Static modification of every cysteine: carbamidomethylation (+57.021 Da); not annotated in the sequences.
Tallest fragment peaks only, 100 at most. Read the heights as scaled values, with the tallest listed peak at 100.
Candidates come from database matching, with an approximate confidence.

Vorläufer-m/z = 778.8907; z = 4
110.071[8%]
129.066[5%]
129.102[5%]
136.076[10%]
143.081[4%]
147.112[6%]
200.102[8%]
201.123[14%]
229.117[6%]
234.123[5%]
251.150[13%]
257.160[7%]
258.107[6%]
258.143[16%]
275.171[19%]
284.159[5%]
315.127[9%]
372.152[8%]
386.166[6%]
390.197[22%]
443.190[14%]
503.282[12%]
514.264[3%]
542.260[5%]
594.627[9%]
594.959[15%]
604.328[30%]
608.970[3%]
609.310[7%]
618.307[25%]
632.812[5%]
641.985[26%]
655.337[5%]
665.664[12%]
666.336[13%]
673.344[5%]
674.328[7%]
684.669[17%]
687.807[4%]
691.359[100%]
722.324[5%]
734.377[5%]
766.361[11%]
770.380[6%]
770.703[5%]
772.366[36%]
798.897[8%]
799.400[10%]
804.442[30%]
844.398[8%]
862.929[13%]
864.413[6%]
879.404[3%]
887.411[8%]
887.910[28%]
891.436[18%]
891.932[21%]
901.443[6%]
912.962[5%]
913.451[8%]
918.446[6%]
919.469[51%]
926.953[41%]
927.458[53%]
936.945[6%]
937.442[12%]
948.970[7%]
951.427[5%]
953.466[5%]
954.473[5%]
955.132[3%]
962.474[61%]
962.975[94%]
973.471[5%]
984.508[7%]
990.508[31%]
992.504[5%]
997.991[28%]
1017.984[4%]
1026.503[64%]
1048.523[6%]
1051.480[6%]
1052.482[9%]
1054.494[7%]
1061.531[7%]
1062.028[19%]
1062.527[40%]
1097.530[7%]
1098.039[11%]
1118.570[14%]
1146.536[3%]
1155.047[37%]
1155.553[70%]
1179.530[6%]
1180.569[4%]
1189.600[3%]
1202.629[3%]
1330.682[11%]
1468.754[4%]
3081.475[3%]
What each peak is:
  147.112 y1
  275.171 y2
  390.197 y3
  503.282 y4
  604.328 y5
  691.359 y6
  804.442 y7
  919.469 y8
  990.508 y9
  1118.570 y11
  1189.600 y12
  666.336 y14++
  891.932 y18++
  594.959 y18+++
  1146.536 y22++
  251.150 b2
  1202.629 b10
  1330.682 b11
  734.377 b12++
  798.897 b13++
  862.929 b14++
  891.436 b15++
  594.627 b15+++
  926.953 b16++
  618.307 b16+++
  962.474 b17++
  641.985 b17+++
  997.991 b18++
  665.664 b18+++
  1026.503 b19++
  684.669 b19+++
  1062.028 b20++
  1097.530 b21++
  1155.047 b22++
  129.102 y1-H2O
  257.160 y2-H2O
  258.143 y2-NH3
  673.344 y6-H2O
  674.328 y6-NH3
  973.471 y9-NH3
  918.446 b16-NH3++
  953.466 b17-H2O++
  1017.984 b19-NH3++
  129.066 GA internal
  143.081 AA internal
  200.102 AQ internal
  201.123 IS internal
  229.117 DI internal
  258.107 EQ internal
  315.127 EQG internal
  386.166 EQGA internal
  110.071 immonium H
  136.076 immonium Y
  799.400 b13++ isotope
  927.458 b16++ isotope
  962.975 b17++ isotope
  1062.527 b20++ isotope
  1098.039 b21++ isotope
  1155.553 b22++ isotope
Sequences that fit:
1) LHALRTEYFAQHEQGAAAGAADISTLDQK (prob. 0.99)
Modifications: none | Elemental formula: C135H210N40O45 | Mass error: -1.2 ppm | Explained intensity: 80% | Bond coverage: 21 of 28 | From protein: HAUS augmin-like complex subunit 7 (HAUS7, Q99871) | Taxon: Homo sapiens

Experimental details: Species of origin: Homo sapiens. Digested with trypsin. These are HCD spectra.